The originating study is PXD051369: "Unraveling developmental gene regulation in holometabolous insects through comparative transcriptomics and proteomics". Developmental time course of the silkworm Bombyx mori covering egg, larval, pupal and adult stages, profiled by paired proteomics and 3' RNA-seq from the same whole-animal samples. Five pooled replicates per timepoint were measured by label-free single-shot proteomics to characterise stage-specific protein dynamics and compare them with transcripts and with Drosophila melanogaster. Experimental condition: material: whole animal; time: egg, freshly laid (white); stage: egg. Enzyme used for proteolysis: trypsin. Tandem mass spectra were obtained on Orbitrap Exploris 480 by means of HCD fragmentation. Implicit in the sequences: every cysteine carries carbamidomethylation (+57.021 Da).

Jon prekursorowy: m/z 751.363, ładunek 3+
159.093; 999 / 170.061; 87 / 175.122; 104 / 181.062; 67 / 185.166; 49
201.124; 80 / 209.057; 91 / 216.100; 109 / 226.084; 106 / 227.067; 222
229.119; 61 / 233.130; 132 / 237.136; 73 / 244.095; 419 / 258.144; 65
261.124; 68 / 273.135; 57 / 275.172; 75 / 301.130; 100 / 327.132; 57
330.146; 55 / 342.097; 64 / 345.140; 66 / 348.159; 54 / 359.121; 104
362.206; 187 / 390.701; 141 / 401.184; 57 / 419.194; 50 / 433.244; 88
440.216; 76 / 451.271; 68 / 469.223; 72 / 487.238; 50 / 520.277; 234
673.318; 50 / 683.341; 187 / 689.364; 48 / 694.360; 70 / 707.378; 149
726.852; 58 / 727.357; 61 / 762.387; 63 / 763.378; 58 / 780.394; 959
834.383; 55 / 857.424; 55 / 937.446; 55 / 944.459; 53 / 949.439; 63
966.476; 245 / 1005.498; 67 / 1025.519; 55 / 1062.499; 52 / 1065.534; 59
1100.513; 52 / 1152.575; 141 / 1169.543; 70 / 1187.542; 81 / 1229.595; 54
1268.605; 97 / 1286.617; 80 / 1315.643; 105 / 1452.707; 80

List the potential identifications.
DQDQTLVHYSVWPYSASQK [secure]

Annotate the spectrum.
159.093 -> immonium W | 780.394 -> y7 | 244.095 -> b2 | 966.476 -> y8 | 520.277 -> y5 | 227.067 -> b2-NH3 | 683.341 -> y6 | 362.206 -> y3 | 1152.575 -> y10 | 390.701 -> y7++ | 233.130 -> internal PY-CO | 216.100 -> a2 | 226.084 -> b2-H2O | 1315.643 -> y11 | 359.121 -> b3 | 301.130 -> internal HY | 1268.605 -> b11-H2O | 433.244 -> y4 | 1187.542 -> b10 | 1452.707 -> y12 | 1286.617 -> b11 | 275.172 -> y2 | 237.136 -> internal VH | 469.223 -> b8++ | 261.124 -> internal PY | 451.271 -> internal TLVH | 258.144 -> y2-NH3 | 342.097 -> b3-NH3 | 762.387 -> y7-H2O | 727.357 -> y12++ isotope | 1065.534 -> y9 | 726.852 -> y12++ | 273.135 -> internal HY-CO | 330.146 -> internal PYS-H2O | 937.446 -> b8 | 348.159 -> internal PYS | 1100.513 -> b9 | 419.194 -> internal PYSA

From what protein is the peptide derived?
Vitellogenin (VG, Q27309), residues 1039 to 1057 (not unique: other genes encoding it, 1).

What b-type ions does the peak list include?
b2, b3, b8, b9, b10 and b11.